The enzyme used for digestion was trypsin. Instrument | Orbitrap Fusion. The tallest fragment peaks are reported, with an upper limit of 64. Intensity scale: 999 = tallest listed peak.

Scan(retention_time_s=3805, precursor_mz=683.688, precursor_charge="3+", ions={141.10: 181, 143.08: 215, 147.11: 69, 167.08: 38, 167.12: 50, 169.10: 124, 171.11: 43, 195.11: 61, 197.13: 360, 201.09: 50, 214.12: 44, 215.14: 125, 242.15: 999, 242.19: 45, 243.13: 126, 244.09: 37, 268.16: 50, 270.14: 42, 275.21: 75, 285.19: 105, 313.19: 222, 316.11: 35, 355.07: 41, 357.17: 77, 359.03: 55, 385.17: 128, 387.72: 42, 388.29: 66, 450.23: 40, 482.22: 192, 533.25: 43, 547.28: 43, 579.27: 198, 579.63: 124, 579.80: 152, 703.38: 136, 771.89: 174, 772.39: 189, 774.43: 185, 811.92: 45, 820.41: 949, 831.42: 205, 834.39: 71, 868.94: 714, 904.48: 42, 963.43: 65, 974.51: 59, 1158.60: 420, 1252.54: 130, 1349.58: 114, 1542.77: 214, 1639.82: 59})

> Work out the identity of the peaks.
147.11,y1
275.21,y2
388.29,y3
703.38,y6
774.43,y7
387.72,y7^2
974.51,y9
1158.60,y11
579.80,y11^2
1542.77,y15
771.89,y15^2
1639.82,y16
820.41,y16^2
868.94,y17^2
143.08,b2
242.15,b3
313.19,b4
285.19,a4
141.10,int(AP-28)
167.12,int(PP-28)
169.10,int(AP)
171.11,int(AV)
195.11,int(PP)
201.09,int(AE)
242.19,int(LK)
268.16,int(VAP)
316.11,int(AED)
385.17,int(PSAE)
450.23,int(PPPSA)
482.22,int(PPSAE)
579.27,int(PPPSAE)
772.39,y15^2 M+1

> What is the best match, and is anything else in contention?
AAVAPPPSAEPSAEAAEDLKK 0.99

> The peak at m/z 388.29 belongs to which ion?
The signal at m/z 388.29 corresponds to y3, namely the last 3 residues (LKK), charge 1+.

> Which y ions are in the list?
y1, y2, y3, y6, y7, y9, y11, y15, y16 and y17.